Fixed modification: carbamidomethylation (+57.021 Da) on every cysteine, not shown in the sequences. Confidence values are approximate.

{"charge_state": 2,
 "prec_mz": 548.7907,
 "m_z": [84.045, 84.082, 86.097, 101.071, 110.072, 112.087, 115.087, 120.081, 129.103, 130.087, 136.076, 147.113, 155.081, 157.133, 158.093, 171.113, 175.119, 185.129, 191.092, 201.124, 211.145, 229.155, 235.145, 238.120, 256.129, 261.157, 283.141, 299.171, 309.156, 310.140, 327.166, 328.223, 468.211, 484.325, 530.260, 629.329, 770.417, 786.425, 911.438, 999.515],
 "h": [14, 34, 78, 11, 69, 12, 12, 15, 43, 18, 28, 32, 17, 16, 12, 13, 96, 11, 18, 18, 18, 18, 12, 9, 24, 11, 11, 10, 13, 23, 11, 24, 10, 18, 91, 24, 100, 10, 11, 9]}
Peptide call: PGTAPSGTVPGR
Confidence in the match: 80%
Neutral mass: 1095.567 Da
Fragment matches: {"112.087": "R-17 immonium", "155.081": "b2", "158.093": "y1-17", "175.119": "y1", "238.120": "b3-18", "256.129": "b3", "299.171": "a4", "309.156": "b4-18", "327.166": "b4", "770.417": "y8", "999.515": "y11"}

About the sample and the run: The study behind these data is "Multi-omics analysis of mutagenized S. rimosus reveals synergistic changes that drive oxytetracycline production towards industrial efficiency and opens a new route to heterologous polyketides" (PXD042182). The sample under study is from Streptomyces rimosus subsp. rimosus. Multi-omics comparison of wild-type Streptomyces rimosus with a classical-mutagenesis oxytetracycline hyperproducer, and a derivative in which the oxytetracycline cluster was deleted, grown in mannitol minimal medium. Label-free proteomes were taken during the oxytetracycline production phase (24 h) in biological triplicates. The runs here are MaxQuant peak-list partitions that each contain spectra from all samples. Recorded for this sample: material: cells. Peptides were produced with trypsin as the protease. Analysis was carried out on Q Exactive HF. These are deconvoluted peaks, so an ion of higher charge, the precursor included, can appear at its 1+ m/z.